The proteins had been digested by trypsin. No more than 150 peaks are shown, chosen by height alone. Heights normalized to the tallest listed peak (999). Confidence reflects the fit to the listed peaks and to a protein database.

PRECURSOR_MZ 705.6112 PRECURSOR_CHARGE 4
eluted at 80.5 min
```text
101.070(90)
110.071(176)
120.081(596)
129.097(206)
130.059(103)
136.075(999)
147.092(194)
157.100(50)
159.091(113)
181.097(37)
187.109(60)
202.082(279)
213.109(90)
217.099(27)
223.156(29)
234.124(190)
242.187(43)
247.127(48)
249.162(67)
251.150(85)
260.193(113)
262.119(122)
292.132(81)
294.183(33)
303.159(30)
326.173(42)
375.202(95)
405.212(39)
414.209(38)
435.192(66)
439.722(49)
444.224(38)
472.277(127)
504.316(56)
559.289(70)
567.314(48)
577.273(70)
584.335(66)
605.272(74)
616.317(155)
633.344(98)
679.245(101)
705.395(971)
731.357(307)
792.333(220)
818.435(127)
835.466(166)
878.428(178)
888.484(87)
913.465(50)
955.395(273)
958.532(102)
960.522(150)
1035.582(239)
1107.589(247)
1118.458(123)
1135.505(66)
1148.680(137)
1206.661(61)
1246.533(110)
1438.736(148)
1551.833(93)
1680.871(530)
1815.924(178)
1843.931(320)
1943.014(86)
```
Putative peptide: IKLDNPSGSLEFHLEYVFNGSPDIK
ID confidence: probable
PTMs: none
Formula: C129H195N31O40
Calculated monoisotopic mass: 2818.4178 Da
Cleavages seen: 9 of 24
Stretches of unproven order: I1-K2, L3-N5, P6-H13, F18-S21, P22-D23, I24-K25
Peak labels: 110.071 H immonium; 120.081 F immonium; 136.075 Y immonium; 242.187 b2; 260.193 y2; 326.173 int. PDI; 472.277 y4; 567.314 b5-17; 584.335 b5; 913.465 b16-18^2+; 1438.736 b13; 1551.833 b14; 1680.871 b15; 1815.924 a16; 1843.931 b16; 1943.014 b17